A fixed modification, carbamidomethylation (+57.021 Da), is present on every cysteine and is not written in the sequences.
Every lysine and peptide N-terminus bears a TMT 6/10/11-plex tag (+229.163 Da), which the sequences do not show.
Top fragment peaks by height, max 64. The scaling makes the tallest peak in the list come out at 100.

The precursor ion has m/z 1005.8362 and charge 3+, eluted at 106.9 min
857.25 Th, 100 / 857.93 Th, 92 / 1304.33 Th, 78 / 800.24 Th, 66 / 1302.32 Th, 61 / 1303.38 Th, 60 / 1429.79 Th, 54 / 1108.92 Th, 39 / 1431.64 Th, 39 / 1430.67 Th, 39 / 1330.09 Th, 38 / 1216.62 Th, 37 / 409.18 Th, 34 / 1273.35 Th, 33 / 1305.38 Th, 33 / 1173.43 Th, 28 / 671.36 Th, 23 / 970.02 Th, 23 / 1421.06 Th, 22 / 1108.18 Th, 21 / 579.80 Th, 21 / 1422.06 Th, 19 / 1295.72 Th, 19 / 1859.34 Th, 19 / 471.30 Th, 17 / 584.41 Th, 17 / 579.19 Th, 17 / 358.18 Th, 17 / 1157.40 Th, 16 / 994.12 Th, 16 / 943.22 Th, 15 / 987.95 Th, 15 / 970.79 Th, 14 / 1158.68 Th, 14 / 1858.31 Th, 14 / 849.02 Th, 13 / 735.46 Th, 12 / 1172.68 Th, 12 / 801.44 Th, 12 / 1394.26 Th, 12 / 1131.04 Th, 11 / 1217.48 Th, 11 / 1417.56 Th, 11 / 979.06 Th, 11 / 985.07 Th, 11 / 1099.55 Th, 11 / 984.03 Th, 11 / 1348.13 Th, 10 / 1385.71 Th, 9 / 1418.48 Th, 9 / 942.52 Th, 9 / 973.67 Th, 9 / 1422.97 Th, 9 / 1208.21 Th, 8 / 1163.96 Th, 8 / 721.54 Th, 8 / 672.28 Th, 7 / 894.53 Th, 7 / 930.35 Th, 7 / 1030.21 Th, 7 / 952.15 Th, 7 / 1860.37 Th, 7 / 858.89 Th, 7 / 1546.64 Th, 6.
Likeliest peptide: QLISEKPSQEDGNTTEEFDSFR (prob. 0.99)
Chemical formula: C124[13C]8H205N31[15N]2O47 | Cleavages seen: 13 of 21 | Protein match: Guided entry of tail-anchored proteins factor CAMLG (CAMLG, P49069) | Taxon: Homo sapiens
Peaks accounted for:
857.25 Th, 100 <b11 2+> / 857.93 Th, 92 <unassigned> / 1304.33 Th, 78 <b19 2+> / 800.24 Th, 66 <y6> / 1302.32 Th, 61 <y11> / 1303.38 Th, 60 <y11 M+1> / 1429.79 Th, 54 <unassigned> / 1108.92 Th, 39 <y17 2+ or b16 2+> / 1431.64 Th, 39 <unassigned> / 1430.67 Th, 39 <unassigned> / 1330.09 Th, 38 <y21 2+> / 1216.62 Th, 37 <y19 2+> / 409.18 Th, 34 <y3> / 1273.35 Th, 33 <y20 2+> / 1305.38 Th, 33 <unassigned> / 1173.43 Th, 28 <b17 2+ or y18 2+> / 671.36 Th, 23 <b4 or y5> / 970.02 Th, 23 <unassigned> / 1421.06 Th, 22 <b21 2+> / 1108.18 Th, 21 <unassigned> / 579.80 Th, 21 <b6 2+> / 1422.06 Th, 19 <unassigned> / 1295.72 Th, 19 <unassigned> / 1859.34 Th, 19 <unassigned> / 471.30 Th, 17 <b2> / 584.41 Th, 17 <b3> / 579.19 Th, 17 <unassigned> / 358.18 Th, 17 <b1> / 1157.40 Th, 16 <unassigned> / 994.12 Th, 16 <unassigned> / 943.22 Th, 15 <b13 2+> / 987.95 Th, 15 <unassigned> / 970.79 Th, 14 <unassigned> / 1158.68 Th, 14 <unassigned> / 1858.31 Th, 14 <unassigned> / 849.02 Th, 13 <unassigned> / 735.46 Th, 12 <b9 2+> / 1172.68 Th, 12 <unassigned> / 801.44 Th, 12 <y6 M+1> / 1394.26 Th, 12 <unassigned> / 1131.04 Th, 11 <unassigned> / 1217.48 Th, 11 <unassigned> / 1417.56 Th, 11 <y12> / 979.06 Th, 11 <unassigned> / 985.07 Th, 11 <unassigned> / 1099.55 Th, 11 <b16-H2O 2+ or y17-H2O 2+> / 984.03 Th, 11 <unassigned> / 1348.13 Th, 10 <b20 2+> / 1385.71 Th, 9 <unassigned> / 1418.48 Th, 9 <y12 M+1> / 942.52 Th, 9 <unassigned> / 973.67 Th, 9 <unassigned> / 1422.97 Th, 9 <unassigned> / 1208.21 Th, 8 <unassigned> / 1163.96 Th, 8 <y18-H2O 2+ or b17-H2O 2+> / 721.54 Th, 8 <unassigned> / 672.28 Th, 7 <unassigned> / 894.53 Th, 7 <unassigned> / 930.35 Th, 7 <y16 2+> / 1030.21 Th, 7 <y8> / 952.15 Th, 7 <unassigned> / 1860.37 Th, 7 <unassigned> / 858.89 Th, 7 <unassigned> / 1546.64 Th, 6 <y13>.

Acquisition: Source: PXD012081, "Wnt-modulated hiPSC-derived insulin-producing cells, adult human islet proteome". The sample material stems from Homo sapiens. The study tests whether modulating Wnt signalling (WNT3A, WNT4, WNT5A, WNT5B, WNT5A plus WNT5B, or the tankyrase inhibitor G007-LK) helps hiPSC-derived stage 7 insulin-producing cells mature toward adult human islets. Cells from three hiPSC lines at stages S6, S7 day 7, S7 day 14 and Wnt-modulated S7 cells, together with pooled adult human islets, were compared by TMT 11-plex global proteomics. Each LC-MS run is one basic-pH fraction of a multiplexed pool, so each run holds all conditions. The sample: run type: fraction series; material: hiPSC-derived pancreatic endocrine cells and adult pancreatic islets (mixed in TMT pool); extract: basic pH reversed-phase peptide fraction. The protease here was trypsin. Acquisition details: instrument Orbitrap Fusion, fragmentation CID. Fragment masses are of low resolution, good to about 0.5 m/z.